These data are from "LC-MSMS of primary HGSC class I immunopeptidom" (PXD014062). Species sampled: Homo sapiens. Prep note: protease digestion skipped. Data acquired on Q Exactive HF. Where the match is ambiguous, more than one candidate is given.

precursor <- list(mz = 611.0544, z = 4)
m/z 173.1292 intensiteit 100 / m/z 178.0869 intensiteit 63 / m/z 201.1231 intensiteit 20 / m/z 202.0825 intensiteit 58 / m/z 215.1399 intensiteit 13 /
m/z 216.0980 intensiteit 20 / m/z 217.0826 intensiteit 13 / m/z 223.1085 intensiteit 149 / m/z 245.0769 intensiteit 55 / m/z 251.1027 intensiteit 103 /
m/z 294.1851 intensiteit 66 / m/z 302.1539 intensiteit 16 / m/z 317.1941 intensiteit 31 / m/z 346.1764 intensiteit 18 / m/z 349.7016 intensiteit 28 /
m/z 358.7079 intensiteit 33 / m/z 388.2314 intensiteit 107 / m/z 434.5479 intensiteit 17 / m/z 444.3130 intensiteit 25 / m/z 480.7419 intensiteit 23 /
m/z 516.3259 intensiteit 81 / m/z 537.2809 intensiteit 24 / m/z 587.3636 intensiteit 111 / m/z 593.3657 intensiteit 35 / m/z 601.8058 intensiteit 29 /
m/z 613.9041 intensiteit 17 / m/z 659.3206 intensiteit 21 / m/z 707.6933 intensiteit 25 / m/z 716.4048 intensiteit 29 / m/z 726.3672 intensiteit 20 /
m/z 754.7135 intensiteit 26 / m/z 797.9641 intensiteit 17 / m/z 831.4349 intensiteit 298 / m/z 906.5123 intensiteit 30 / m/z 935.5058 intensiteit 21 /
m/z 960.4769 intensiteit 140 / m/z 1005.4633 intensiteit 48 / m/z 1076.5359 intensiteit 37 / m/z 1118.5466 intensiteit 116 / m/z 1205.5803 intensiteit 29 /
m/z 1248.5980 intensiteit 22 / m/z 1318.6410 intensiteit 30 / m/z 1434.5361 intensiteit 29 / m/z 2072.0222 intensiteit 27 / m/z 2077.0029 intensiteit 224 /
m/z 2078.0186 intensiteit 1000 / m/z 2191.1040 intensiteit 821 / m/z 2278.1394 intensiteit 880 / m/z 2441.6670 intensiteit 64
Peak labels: [(173.1292, "internal SI-CO"), (201.1231, "internal SI"), (216.0980, "internal SQ"), (217.0826, "internal DE-CO"), (223.1085, "a2"), (245.0769, "internal DE"), (251.1027, "b2"), (294.1851, "y6²⁺"), (317.1941, "y3"), (346.1764, "b3-H2O"), (349.7016, "y7-H2O²⁺"), (358.7079, "y7²⁺"), (388.2314, "y4"), (480.7419, "y9²⁺"), (516.3259, "y5"), (537.2809, "y10²⁺"), (587.3636, "y6"), (601.8058, "y11²⁺"), (659.3206, "y12²⁺"), (716.4048, "y7"), (831.4349, "y8"), (960.4769, "y9"), (2078.0186, "y18"), (2191.1040, "y19"), (2278.1394, "y20")]
Proposed peptide: YSISQERFLDELEDEAKAARA
Match probability: 99%
Mods: none | Mass error: +0.6 ppm | Explained intensity: 81% | Backbone bonds with an ion: 13 of 20 | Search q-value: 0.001 | Neutral mass: 2440.188 Da | Order not shown by the fragments: S4-L9, A19-A21